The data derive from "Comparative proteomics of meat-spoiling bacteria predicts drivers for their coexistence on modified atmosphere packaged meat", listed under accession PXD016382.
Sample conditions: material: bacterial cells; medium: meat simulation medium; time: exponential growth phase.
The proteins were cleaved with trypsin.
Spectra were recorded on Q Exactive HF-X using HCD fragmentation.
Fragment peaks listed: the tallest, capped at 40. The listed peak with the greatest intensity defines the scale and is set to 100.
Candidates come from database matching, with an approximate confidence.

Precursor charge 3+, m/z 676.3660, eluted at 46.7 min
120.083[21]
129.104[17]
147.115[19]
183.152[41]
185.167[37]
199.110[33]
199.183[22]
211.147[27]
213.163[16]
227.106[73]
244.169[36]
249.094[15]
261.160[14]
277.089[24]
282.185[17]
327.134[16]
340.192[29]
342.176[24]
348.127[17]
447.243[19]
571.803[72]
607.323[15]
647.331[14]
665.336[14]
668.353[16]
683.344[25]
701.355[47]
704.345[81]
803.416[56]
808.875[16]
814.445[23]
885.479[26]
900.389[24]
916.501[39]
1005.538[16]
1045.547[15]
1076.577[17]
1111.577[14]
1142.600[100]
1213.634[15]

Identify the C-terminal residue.
K, that is, lysine.

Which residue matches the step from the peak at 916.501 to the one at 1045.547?
Observed difference: 129.046. Matching residue: glutamate (E). Residue mass: 129.043.

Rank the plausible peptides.
PLASSSSALAPEIVGAEHYK
Probability correct: 99%

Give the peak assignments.
y1 at 147.115, y3 at 447.243, y6 at 704.345, y7 at 803.416, y8 at 916.501, y9 at 1045.547, y10 at 1142.600, y10(2+) at 571.803, y11 at 1213.634, y11(2+) at 607.323, b2 at 211.147, b3 at 282.185, b8 at 701.355, b9 at 814.445, b10 at 885.479, b12 at 1111.577, y1-H2O at 129.104, b8-H2O at 683.344, a2 at 183.152, IV-CO internal at 185.167, PE-CO internal at 199.110, IV internal at 213.163, PE internal at 227.106, PEI internal at 340.192

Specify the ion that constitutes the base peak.
m/z 1142.600 = y10; the last 10 residues (PEIVGAEHYK), charge 1+.

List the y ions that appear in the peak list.
y1, y3, y6, y7, y8, y9, y10 and y11.

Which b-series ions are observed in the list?
b2, b3, b8, b9, b10 and b12.

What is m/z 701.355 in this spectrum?
You are looking at b8 at m/z 701.355, which corresponds to the first 8 residues (PLASSSSA), charge 1+.